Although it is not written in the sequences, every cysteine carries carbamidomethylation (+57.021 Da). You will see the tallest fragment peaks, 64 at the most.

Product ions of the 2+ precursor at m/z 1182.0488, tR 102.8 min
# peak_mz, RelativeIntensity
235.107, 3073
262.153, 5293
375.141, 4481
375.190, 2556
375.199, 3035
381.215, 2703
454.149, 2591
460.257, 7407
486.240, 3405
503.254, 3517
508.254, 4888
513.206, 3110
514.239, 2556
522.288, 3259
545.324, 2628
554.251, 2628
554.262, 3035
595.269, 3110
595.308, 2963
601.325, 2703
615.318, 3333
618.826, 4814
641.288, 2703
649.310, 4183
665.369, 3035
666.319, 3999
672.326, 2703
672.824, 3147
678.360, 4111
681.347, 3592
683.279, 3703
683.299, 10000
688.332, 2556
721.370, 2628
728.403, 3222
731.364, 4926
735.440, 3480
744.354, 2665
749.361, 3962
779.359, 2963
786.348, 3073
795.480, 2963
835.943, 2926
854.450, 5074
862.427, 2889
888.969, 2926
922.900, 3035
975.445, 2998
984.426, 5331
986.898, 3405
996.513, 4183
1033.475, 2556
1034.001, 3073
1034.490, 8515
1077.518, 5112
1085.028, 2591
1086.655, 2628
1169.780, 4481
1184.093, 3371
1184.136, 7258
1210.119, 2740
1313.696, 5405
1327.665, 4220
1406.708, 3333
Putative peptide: [Gln->pyro-Glu]-QWPIGTTYFVDEFIEEYSR
Confidence in the match: 90%
Modified residues: cyclisation to pyroglutamate on the N-terminus | Calculated mass: 2362.0794 Da | Error: +1.6 ppm | Share of listed intensity explained: 19% | Backbone bonds with an ion: 7 of 18 | Observed mass: 2362.083 Da | Order not shown by the fragments: Q1-W2, P3-I4, G5-T6, T7-F9, V10-I14, E16-Y17, S18-R19
Labelled peaks: 262.153 is y2; 554.262 is y4; 683.299 is y5; 1033.475 is y17²⁺; 508.254 is b4; 666.319 is b6; 1077.518 is b9; 779.359 is y6-NH3; 649.310 is b6-NH3; 749.361 is b7-H2O

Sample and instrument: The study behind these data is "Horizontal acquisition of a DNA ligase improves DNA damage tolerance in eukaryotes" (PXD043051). Material from Adineta vaga was analysed. Recorded for this sample: material: whole animal soluble protein extract. The sample was digested using trypsin. Analysis was carried out on timsTOF Pro.